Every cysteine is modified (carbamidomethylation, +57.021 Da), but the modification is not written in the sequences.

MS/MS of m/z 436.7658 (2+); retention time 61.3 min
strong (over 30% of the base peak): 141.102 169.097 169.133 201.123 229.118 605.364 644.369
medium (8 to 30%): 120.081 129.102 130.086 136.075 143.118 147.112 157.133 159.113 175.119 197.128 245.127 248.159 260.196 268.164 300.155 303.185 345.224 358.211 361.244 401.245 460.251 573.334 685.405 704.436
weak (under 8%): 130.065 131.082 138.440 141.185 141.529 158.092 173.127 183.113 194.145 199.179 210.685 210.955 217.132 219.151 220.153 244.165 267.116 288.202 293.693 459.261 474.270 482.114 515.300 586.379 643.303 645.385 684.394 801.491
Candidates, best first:
#1 APVPFITK 99%
Modified residues: none | Matched intensity: 40% | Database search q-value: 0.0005
Assignments: 120.08: immonium F, 129.10: y1-H2O, 130.09: y1-NH3, 141.10: a2, 147.11: y1, 169.10: b2, 248.16: y2, 268.16: b3, 303.19: y5^2, 358.21: int(PFI), 361.24: y3, 401.25: y7^2, 459.26: int(PFIT), 605.36: y5, 704.44: y6, 801.49: y7

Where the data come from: Sample: Marchantia polymorpha. Recorded for this sample: run type: fraction series; material: thallus with rhizoids; pooled conditions: Tak-1, Tak-2, Mpfer-1, Mpmri-1; extract: strong cation exchange fractionation; fraction: SCX fraction 5. Cleaved with trypsin. Fragmentation was carried out by HCD, with Q Exactive Plus as the instrument.